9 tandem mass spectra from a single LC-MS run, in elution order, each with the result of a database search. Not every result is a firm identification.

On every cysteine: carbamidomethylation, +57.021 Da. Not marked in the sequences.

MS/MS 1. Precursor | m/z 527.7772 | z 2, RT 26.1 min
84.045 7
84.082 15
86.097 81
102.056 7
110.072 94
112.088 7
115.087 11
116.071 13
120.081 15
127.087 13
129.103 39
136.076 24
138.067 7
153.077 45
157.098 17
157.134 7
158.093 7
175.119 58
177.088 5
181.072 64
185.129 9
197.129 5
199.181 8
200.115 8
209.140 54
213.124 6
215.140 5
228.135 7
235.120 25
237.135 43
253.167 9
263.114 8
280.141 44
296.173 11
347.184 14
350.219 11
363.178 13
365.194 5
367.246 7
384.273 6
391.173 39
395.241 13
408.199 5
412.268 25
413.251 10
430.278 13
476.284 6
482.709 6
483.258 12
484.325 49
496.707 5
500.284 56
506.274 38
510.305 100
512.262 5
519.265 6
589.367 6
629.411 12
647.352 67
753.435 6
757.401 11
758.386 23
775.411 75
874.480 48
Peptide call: [Carbamyl]-HVQFPVER
ID confidence: high
Next best: none found
Interpreted peaks:
175.119,y1+
500.284,y4+
647.352,y5+
775.411,y6+
874.480,y7+
181.072,b1+
280.141,b2+
408.199,b3+
158.093,y1-NH3+
483.258,y4-NH3+
757.401,y6-H2O+
758.386,y6-NH3+
391.173,b3-NH3+
153.077,a1+
519.265,p-NH3++
197.129,int PV
228.135,int VQ
84.045,E-H2O immonium
102.056,E immonium
110.072,H immonium
112.088,R-NH3 immonium
120.081,F immonium

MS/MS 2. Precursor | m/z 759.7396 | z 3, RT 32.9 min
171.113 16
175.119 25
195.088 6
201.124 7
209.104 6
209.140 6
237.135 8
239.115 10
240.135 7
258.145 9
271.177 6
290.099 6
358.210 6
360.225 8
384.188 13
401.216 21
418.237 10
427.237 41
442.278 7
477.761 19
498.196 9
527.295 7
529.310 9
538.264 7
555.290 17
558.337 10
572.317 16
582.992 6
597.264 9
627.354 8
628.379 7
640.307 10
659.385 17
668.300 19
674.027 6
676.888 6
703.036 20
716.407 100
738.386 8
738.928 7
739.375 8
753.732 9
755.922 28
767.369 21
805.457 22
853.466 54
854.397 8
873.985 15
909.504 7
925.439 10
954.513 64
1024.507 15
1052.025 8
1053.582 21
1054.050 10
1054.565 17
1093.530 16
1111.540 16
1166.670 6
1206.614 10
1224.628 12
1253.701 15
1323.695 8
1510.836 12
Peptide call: GISSDAHVSAVSLVTHGTAQAIR
ID confidence: very high
Next best: none found
Interpreted peaks:
175.119,y1+
558.337,y5+
659.385,y6+
716.407,y7+
853.466,y8+
427.237,y8++
954.513,y9+
477.761,y9++
1053.582,y10+
527.295,y10++
1166.670,y11+
1253.701,y12+
627.354,y12++
676.888,y13++
1510.836,y15+
755.922,y15++
805.457,y16++
873.985,y17++
909.504,y18++
674.027,y20+++
1054.050,y21++
703.036,y21+++
171.113,b2+
258.145,b3+
668.300,b7+
767.369,b8+
384.188,b8++
854.397,b9+
925.439,b10+
1024.507,b11+
1111.540,b12+
1224.628,b13+
1323.695,b14+
271.177,y2-NH3+
240.135,b3-H2O+
1093.530,b12-H2O+
1206.614,b13-H2O+
640.307,a7+
739.375,a8+
753.732,p-H2O+++
195.088,int HG
201.124,int IS
209.104,int AH
209.140,int HV-CO
237.135,int HV
239.115,int TH
290.099,int SSD

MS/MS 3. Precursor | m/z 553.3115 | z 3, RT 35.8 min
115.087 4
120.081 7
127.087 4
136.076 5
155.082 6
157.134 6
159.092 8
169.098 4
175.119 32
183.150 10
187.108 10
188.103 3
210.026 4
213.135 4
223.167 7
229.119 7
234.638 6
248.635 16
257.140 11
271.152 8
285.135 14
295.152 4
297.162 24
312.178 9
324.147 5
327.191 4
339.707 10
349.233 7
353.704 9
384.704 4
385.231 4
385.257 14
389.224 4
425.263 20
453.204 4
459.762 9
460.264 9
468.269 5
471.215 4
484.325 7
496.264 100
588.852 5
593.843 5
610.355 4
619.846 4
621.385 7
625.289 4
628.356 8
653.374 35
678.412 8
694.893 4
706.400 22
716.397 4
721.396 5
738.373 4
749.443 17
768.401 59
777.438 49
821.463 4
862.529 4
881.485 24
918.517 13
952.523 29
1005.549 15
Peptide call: [Carbamyl]-ARPQPLAIDVELHR
ID confidence: high
Next best: none found
Interpreted peaks:
175.119,y1+
312.178,y2+
425.263,y3+
213.135,y3++
653.374,y5+
327.191,y5++
768.401,y6+
384.704,y6++
881.485,y7+
952.523,y8+
271.152,b2+
496.264,b4+
248.635,b4++
297.162,b5++
706.400,b6+
353.704,b6++
777.438,b7+
389.224,b7++
1005.549,b9+
295.152,y2-NH3+
468.269,a4+
749.443,a7+
229.119,int ID

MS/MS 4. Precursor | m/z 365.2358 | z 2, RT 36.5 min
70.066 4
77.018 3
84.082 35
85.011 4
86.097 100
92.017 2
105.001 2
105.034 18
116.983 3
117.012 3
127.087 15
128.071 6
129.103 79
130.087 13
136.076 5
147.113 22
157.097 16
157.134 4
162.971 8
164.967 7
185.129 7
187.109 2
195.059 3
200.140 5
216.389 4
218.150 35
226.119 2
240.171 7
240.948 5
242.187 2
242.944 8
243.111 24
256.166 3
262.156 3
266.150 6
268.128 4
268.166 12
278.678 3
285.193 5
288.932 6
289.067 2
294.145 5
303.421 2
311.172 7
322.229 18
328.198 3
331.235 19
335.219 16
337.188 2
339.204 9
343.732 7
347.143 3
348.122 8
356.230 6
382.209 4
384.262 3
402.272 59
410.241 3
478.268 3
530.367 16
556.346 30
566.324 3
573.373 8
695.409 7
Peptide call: [Carbamyl]-LKAAGVK
ID confidence: high
Next best: none found
Interpreted peaks:
147.113,y1+
573.373,y6+
157.097,b1+
285.193,b2+
356.230,b3+
130.087,y1-NH3+
556.346,y6-NH3+
278.678,y6-NH3++
268.166,b2-NH3+
339.204,b3-NH3+
410.241,b4-NH3+
129.103,a1+
200.140,int KA
328.198,int KAAG
84.082,K-NH3 immonium
86.097,L/I immonium

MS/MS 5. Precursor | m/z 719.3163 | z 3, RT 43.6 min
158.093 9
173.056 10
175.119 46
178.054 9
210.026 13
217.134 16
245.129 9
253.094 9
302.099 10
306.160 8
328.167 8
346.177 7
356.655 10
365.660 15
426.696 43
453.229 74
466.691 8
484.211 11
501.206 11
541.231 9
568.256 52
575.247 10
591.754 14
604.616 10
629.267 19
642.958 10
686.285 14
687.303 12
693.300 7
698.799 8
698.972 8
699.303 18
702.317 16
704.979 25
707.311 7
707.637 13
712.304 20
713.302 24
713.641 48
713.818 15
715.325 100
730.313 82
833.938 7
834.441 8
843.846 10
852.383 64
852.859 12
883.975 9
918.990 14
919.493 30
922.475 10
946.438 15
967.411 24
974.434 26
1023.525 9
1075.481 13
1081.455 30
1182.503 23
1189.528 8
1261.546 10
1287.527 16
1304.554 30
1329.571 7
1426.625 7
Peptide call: [Carbamyl]-GEDRQTPFTNDHFDFMR
ID confidence: moderate
Next best: none found
Interpreted peaks:
175.119,y1+
306.160,y2+
453.229,y3+
568.256,y4+
715.325,y5+
852.383,y6+
426.696,y6++
967.411,y7+
484.211,y7++
1081.455,y8+
541.231,y8++
1182.503,y9+
591.754,y9++
1329.571,y10+
1426.625,y11+
713.818,y11++
604.616,y14+++
642.958,y15+++
501.206,b4+
629.267,b5+
730.313,b6+
365.660,b6++
974.434,b8+
1075.481,b9+
1189.528,b10+
1304.554,b11+
158.093,y1-NH3+
712.304,b6-H2O+
356.655,b6-H2O++
1287.527,b11-NH3+
843.846,b14-NH3++
702.317,a6+
946.438,a8+
713.641,p-NH3+++
217.134,int PF-CO
245.129,int PF
253.094,int DH
328.167,int TPF-H2O
346.177,int TPF
575.247,int PFTND

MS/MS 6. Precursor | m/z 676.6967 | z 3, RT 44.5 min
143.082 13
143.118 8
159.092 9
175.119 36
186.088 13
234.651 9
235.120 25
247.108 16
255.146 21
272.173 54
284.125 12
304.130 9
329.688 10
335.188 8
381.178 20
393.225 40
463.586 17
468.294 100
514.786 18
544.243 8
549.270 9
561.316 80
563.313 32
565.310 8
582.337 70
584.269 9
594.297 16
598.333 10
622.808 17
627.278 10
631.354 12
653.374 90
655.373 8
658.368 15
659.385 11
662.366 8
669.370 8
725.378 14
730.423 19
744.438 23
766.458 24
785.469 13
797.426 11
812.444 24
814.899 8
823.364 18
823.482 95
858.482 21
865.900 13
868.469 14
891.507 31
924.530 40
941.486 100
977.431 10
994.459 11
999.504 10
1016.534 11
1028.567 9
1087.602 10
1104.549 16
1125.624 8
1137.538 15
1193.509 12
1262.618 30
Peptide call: [Carbamyl]-VIHPAPPGEYTGLANPVPR
ID confidence: high
Next best: none found
Interpreted peaks:
175.119,y1+
272.173,y2+
468.294,y4+
234.651,y4++
582.337,y5+
653.374,y6+
766.458,y7+
823.482,y8+
924.530,y9+
1087.602,y10+
143.082,b1+
393.225,b3+
561.316,b5+
658.368,b6+
329.688,b6++
812.444,b8+
941.486,b9+
1104.549,b10+
1262.618,b12+
255.146,y2-NH3+
565.310,y5-NH3+
725.378,y14-H2O++
594.297,b11-H2O++
622.808,b12-H2O++
186.088,int AN
235.120,int HP
284.125,int PGE
381.178,int PPGE
544.243,int PPGEY
549.270,int PAPPGE

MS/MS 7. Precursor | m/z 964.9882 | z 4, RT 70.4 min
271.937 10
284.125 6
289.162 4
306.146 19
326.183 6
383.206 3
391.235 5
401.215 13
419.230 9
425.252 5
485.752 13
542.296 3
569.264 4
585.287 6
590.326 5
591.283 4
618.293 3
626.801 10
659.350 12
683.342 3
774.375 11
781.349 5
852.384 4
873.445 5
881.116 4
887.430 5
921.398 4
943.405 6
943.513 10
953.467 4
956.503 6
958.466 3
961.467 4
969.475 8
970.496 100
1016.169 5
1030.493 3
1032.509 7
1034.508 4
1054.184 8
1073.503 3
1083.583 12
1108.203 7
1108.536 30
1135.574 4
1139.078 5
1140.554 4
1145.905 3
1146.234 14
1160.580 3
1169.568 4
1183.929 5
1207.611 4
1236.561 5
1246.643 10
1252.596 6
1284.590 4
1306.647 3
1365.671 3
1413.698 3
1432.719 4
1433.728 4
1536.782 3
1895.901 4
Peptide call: YAALIYNGYWFSPERELLQAAIDHAQQDVSGTAR selected as M+3
ID confidence: moderate
Next best: YAALIYN[Deamidated]GYWFSPERELLQAAIDHAQQDVSGTAR selected as M+2 (very low)
The 1 Da shift has two readings: isotope or deamidation.
Interpreted peaks under the best match:
590.326,y6+
961.467,y9+
1032.509,y10+
1169.568,y11+
585.287,y11++
1284.590,y12+
1108.203,y29+++
1145.905,y30+++
306.146,b3+
419.230,b4+
401.215,b4-H2O+
391.235,a4+
1108.536,y29+++ iso1
1146.234,y30+++ iso1

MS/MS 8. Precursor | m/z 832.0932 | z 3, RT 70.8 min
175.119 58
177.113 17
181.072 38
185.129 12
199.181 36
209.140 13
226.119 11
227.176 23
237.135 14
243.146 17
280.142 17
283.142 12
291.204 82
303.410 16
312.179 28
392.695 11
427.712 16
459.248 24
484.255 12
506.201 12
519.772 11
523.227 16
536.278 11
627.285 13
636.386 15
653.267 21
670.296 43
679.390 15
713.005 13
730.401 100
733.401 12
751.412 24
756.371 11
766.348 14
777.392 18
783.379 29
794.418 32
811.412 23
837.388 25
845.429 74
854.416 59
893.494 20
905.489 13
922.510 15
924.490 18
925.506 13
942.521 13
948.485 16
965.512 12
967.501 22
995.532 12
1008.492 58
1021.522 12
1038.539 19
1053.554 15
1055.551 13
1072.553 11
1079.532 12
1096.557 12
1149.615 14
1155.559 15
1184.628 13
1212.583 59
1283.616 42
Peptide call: HVENFLNLARLGFFDGTTFHR selected as M+3
ID confidence: moderate
Next best: none found
Interpreted peaks:
175.119,y1+
312.179,y2+
459.248,y3+
237.135,b2+
627.285,b5+
854.416,b7+
427.712,b7++
967.501,b8+
484.255,b8++
1038.539,b9+
519.772,b9++
924.490,y16-NH3++
837.388,b7-NH3+
1021.522,b9-NH3+
209.140,a2+

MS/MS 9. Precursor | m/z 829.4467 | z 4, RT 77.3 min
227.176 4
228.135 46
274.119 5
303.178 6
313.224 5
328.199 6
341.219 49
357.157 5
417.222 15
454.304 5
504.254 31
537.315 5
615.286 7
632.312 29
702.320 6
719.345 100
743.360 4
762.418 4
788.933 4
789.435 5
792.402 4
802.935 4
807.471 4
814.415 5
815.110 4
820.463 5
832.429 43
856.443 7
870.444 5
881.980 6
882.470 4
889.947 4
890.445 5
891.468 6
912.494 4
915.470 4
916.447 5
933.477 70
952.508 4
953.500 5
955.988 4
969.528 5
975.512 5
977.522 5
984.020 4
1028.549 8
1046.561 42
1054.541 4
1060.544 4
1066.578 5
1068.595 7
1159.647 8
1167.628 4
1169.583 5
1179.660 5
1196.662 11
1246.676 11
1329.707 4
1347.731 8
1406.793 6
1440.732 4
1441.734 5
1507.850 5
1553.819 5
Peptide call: NLILNGTWRQPITSWWTSLLTLSQSNQR selected as M+1
ID confidence: very high
Next best: none found
Interpreted peaks:
303.178,y2+
417.222,y3+
504.254,y4+
632.312,y5+
719.345,y6+
832.429,y7+
933.477,y8+
1046.561,y9+
1159.647,y10+
1246.676,y11+
1347.731,y12+
228.135,b2+
341.219,b3+
454.304,b4+
912.494,b8+
1068.595,b9+
1196.662,b10+
1406.793,b12+
1507.850,b13+
984.020,b16++
615.286,y5-NH3+
702.320,y6-NH3+
814.415,y7-H2O+
915.470,y8-H2O+
916.447,y8-NH3+
1028.549,y9-H2O+
1329.707,y12-H2O+
788.933,b14-H2O++
881.980,b15-H2O++
882.470,b15-NH3++
975.512,b16-NH3++
313.224,a3+
227.176,int LI
274.119,int SW
789.435,b14-H2O++ iso1

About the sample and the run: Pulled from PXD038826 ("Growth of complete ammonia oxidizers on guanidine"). Sample species: Candidatus Nitrospira inopinata. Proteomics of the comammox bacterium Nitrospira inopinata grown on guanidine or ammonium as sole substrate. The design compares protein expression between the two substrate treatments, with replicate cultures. The protease used was trypsin. The measurements used Q Exactive HF as the mass spectrometer and HCD for fragmentation.